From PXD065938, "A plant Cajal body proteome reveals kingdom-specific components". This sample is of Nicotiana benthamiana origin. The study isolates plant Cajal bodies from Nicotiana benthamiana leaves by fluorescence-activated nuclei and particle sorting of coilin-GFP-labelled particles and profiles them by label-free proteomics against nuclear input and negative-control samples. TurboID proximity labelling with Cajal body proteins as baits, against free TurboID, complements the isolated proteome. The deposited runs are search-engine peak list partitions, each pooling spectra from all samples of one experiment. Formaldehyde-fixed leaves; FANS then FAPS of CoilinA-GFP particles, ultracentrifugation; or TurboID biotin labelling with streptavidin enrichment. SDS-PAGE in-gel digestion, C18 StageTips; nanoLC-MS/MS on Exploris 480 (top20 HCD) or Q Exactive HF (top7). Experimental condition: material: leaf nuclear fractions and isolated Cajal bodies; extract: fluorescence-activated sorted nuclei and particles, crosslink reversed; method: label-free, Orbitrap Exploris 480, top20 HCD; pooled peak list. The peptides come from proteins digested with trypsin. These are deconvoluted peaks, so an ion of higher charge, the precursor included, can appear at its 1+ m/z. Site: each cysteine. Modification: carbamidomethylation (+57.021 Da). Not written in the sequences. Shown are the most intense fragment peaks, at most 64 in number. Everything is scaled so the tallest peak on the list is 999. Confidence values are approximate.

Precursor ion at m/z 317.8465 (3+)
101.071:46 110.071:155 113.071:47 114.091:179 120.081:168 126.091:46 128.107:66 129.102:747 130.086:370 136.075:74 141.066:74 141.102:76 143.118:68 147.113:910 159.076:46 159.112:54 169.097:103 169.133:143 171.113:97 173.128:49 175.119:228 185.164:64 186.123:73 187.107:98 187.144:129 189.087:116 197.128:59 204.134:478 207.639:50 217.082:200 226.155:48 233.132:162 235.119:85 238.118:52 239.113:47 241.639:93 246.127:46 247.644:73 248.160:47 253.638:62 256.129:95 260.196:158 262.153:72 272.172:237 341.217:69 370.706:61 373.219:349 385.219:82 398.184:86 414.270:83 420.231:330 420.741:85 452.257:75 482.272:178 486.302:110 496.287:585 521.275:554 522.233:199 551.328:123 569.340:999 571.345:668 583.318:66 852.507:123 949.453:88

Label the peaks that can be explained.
{"147.11": "y1", "248.16": "y2", "385.22": "y3", "482.27": "y4", "241.64": "y4++", "583.32": "y5", "256.13": "b3", "129.10": "y1-H2O", "130.09": "y1-NH3", "238.12": "b3-H2O", "110.07": "Imm-H"}

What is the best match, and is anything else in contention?
PGTITPHTK [confident]

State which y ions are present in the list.
y1, y2, y3, y4 and y5.

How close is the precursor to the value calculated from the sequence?
Referenced to the computed m/z of 317.8468, the error is -0.9 ppm.